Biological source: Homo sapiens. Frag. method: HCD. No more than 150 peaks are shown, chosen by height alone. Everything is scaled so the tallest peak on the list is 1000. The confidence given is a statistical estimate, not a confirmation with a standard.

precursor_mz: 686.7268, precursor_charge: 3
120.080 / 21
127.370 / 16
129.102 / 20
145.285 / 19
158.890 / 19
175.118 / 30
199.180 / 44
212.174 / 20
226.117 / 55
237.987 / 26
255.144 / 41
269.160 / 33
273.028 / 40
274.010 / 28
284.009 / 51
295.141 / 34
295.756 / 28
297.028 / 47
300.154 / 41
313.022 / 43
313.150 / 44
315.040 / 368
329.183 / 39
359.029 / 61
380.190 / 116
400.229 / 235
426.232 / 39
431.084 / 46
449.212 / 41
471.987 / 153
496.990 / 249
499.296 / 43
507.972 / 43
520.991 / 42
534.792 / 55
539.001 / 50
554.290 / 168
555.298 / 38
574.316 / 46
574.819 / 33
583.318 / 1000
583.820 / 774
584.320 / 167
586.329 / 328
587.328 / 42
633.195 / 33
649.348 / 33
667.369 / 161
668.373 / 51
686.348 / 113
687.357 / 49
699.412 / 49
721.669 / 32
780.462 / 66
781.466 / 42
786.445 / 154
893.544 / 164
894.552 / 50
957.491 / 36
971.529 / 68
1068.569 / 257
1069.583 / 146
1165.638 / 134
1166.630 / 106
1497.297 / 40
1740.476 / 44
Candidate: ILPQSIQLPPGQSLSVGAPR - 99%
Precursor error: -2.3 ppm
Bonds covered: 10 of 19
Organism: Homo sapiens
Assignments: y1 at 175.118; y4 at 400.229; y5 at 499.296; y6 at 586.329; y7 at 699.412; y8 at 786.445; y10 at 971.529; y11 at 1068.569; y11(2+) at 534.792; y12 at 1165.638; y12(2+) at 583.318; b7 at 780.462; b8 at 893.544; y2-NH3 at 255.144; y12-H2O(2+) at 574.316; a2 at 199.180; PQ internal at 226.117; PQS-H2O internal at 295.141; PQS internal at 313.150; QSI internal at 329.183; PPGQ internal at 380.190; LPQS internal at 426.232; PQSIQ internal at 554.290; PQSIQ internal iso1 at 555.298; y12-H2O(2+) iso1 at 574.819; y12(2+) iso1 at 583.820; y12(2+) iso2 at 584.320; y6 iso1 at 587.328; b7 iso1 at 781.466; b8 iso1 at 894.552